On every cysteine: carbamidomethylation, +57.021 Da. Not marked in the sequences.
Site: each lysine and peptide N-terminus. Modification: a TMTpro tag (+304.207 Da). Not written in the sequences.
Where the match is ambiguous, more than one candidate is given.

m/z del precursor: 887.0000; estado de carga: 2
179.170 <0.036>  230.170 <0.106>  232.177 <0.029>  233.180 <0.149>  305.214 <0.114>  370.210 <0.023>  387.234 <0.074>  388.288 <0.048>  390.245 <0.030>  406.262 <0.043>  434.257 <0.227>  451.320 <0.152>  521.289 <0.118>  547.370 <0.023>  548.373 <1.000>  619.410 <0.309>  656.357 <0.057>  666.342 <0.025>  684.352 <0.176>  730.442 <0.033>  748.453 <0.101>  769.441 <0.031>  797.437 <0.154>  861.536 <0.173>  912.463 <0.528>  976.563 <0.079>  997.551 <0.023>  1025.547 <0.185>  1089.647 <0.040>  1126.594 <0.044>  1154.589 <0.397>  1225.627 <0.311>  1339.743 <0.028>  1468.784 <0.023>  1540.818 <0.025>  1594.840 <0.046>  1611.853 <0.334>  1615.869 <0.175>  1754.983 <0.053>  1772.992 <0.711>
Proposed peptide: ESYLDLEAPK (confident)
Theoretical neutral mass: 1771.9853 Da
Mass error: +0.1 ppm
Share of listed intensity explained: 81%
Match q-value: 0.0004
From protein: Nestin (NES, A0A9F2R6X5)
Observed mass: 1771.985 Da
Order taken from the database: none
Ion assignments:
* 305.214 = intact tag
* 406.262 = a1
* 434.257 = b1
* 451.320 = y1
* 521.289 = b2
* 548.373 = y2
* 619.410 = y3
* 656.357 = a3
* 666.342 = b3-H2O
* 684.352 = b3
* 730.442 = y4-H2O
* 748.453 = y4
* 769.441 = a4
* 797.437 = b4
* 861.536 = y5
* 912.463 = b5
* 976.563 = y6
* 997.551 = a6
* 1025.547 = b6
* 1089.647 = y7
* 1126.594 = a7
* 1154.589 = b7
* 1225.627 = b8
* 1339.743 = y9
* 1772.992 = precursor

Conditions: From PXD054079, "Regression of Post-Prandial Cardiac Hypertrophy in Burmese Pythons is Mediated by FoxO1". Organism(s): Python bivittatus. Ventricle lysed in SDS buffer, reduced/alkylated, SP3 digestion with Lys-C/trypsin, TMTpro 16-plex labelling, high-pH reversed-phase fractionation into 12 fractions, nano C18 LC on Q Exactive HF-X, HCD MS2 data-dependent top-15. Sample conditions: material: heart ventricle tissue; mixed: pooled feeding timepoints (TMT multiplex). Protease used: trypsin. The experiment used Q Exactive HF-X as its mass spectrometer. Peaks come from MaxQuant's processed lists, in which most multiply charged fragments are given as 1+.